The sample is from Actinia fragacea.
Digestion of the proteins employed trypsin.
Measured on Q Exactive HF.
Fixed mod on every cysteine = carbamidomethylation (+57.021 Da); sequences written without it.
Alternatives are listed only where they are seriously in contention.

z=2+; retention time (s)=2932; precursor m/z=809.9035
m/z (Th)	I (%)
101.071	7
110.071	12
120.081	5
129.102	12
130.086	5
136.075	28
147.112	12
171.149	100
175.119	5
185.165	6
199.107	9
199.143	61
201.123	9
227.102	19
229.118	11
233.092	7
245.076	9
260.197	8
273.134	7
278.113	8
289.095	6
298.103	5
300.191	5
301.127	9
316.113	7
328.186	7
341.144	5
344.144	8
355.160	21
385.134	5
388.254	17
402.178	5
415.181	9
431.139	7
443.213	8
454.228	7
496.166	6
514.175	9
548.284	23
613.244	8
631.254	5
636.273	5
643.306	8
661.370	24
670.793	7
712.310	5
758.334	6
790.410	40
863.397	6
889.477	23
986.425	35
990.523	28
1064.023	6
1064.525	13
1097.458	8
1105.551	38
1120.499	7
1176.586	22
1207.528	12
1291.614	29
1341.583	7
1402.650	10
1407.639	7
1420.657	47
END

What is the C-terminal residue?
That is lysine (K).

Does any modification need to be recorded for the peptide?
Nope.

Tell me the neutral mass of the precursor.
1617.792 Da, calculated as (m/z − 1.00728) × 2.

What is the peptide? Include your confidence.
1. VVEDADTVELCGALK (prob. 0.99)

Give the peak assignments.
mz,ion
147.11,y1 +K
260.20,y2 +L
388.25,y4 +GA
548.28,y5 +C
661.37,y6 +L
790.41,y7 +E
889.48,y8 +V
990.52,y9 +T
1105.55,y10 +D
1176.59,y11 +A
1291.61,y12 +D
1420.66,y13 +E
199.14,b2 +VV
328.19,b3 +E
443.21,b4 +D
129.10,y1-H2O
130.09,y1-NH3
1402.65,y13-H2O
712.31,b7-H2O
1341.58,b13-H2O
171.15,a2
300.19,a3
201.12,int(TV)
229.12,int(VE)
245.08,int(ED)
289.10,int(CGA)
298.10,int(EDA-H2O)
316.11,int(EDA)
344.14,int(VED)
402.18,int(LCGA)
415.18,int(VEDA)
431.14,int(EDAD)
Probable second peptide in the scan: LVSLSEQNLVDCSR, 2+, precursor 810.41. Ions: y1 175.12, y5 636.27, y7 863.40, y9 1120.50, y10 1207.53, y12 1407.64